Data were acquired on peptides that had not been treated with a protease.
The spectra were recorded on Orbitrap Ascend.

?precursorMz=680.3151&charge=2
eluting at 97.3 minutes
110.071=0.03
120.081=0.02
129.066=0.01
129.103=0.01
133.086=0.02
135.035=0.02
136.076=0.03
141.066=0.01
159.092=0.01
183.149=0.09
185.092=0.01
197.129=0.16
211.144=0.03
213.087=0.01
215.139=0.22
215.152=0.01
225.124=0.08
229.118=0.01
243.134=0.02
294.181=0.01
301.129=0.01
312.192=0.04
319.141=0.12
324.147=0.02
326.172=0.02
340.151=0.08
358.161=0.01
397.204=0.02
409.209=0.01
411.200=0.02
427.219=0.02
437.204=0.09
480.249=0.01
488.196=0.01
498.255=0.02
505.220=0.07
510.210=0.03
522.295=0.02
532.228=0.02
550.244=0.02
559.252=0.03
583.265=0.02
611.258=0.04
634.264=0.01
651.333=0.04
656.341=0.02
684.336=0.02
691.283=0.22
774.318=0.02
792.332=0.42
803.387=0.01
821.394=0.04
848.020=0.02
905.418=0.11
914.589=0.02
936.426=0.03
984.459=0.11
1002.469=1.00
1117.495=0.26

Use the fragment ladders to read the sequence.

For precursor m/z 680.3151 and charge 2+: neutral mass 1358.616 Da.

Stepping through the y ions from the C-terminus, beginning from water plus a proton (19.018):
y2 319.141: +300.123 = maybe H + Y, or N + W; order not shown
y3 505.220: +186.079 = W
y4 634.264: +129.044 = E
y5 691.283: +57.019 = G
y6 792.332: +101.049 = T
y7 905.418: +113.086 = L/I
y8 1002.469: +97.051 = P
y9 1117.495: +115.026 = D
Between the last y ion and the whole peptide (MH+): 242.13 = maybe E + L/I, or K + N; order not shown

From the N-terminus, the b series, with one proton (1.007) as its origin:
b2 243.134: +242.127 = maybe E + L/I, or K + N; order not shown
b3 358.161: +115.027 = D

Sequence with mass gaps: [242.127]DPLTGEW[300.123]. Any L could be I.

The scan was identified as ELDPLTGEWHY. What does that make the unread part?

- EL: calculated 242.127, observed 242.127
- HY: calculated 300.122, observed 300.123
Whole peptide: calculated 1358.614 Da, measured 1358.616.

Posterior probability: 0.99
Fragment ions: 110.071: imm. H | 136.076: imm. Y | 159.092: imm. W | 183.149: int. PL-CO | 185.092: int. DP-CO | 211.144: int. PL | 213.087: int. DP | 215.139: a2 | 225.124: b2-H2O | 229.118: int. LD | 243.134: b2 | 294.181: int. PLT-H2O | 301.129: y2-H2O | 312.192: int. PLT | 319.141: y2 | 324.147: int. WH | 326.172: int. LDP | 340.151: b3-H2O | 358.161: b3 | 427.219: int. DPLT | 437.204: b4-H2O | 498.255: int. PLTGE | 505.220: y3 | 510.210: int. GEWH | 550.244: y9-H2O++ | 559.252: y9++ | 634.264: y4 | 651.333: b6-H2O | 684.336: int. PLTGEW | 691.283: y5 | 774.318: y6-H2O | 792.332: y6 | 905.418: y7 | 984.459: y8-H2O | 1002.469: y8 | 1117.495: y9